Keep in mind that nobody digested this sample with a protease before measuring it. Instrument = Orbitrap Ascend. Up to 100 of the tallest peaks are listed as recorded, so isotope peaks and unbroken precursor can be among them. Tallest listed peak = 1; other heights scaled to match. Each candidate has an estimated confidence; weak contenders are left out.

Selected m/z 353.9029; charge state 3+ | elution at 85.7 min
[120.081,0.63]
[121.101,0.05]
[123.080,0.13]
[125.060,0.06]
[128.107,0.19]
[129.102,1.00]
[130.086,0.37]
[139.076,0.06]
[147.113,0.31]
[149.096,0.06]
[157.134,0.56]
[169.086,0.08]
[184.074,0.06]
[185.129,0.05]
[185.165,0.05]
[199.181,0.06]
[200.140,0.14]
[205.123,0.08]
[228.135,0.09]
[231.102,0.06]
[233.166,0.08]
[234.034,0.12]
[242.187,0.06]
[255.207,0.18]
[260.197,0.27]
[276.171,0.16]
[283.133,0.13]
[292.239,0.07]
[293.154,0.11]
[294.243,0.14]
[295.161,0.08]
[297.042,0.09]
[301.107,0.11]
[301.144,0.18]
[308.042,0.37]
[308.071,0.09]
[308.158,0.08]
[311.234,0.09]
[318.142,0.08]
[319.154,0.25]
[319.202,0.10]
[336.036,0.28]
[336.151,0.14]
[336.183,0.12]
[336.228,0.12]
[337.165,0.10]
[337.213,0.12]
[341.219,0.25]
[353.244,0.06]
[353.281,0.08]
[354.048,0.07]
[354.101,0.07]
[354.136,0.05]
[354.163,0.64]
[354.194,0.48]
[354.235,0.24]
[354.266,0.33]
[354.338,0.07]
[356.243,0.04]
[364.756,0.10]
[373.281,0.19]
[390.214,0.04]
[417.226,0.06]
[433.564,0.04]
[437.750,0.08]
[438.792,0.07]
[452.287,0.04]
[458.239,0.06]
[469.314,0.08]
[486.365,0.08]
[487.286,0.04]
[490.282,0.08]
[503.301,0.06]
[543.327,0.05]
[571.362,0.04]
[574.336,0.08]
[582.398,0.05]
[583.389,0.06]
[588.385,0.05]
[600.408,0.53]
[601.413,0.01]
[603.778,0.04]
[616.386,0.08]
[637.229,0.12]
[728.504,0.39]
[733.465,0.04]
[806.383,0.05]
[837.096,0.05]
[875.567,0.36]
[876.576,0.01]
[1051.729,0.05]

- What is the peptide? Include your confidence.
  ALFKNLLLK, 0.99

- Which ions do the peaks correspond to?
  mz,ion
147.113,y1
260.197,y2
373.281,y3
486.365,y4
600.408,y5
728.504,y6
364.756,y6++
875.567,y7
185.129,b2
574.336,b5
129.102,y1-H2O
130.086,y1-NH3
242.187,y2-H2O
356.243,y6-NH3++
157.134,a2
341.219,int. NLL
390.214,int. FKN
469.314,int. KNLL
503.301,int. LFKN
120.081,imm F
601.413,y5 iso1
876.576,y7 iso1

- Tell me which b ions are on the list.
  b2 and b5.

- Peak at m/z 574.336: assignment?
  The peak at m/z 574.336 is the ion b5, which here means the first 5 residues (ALFKN), charge 1+.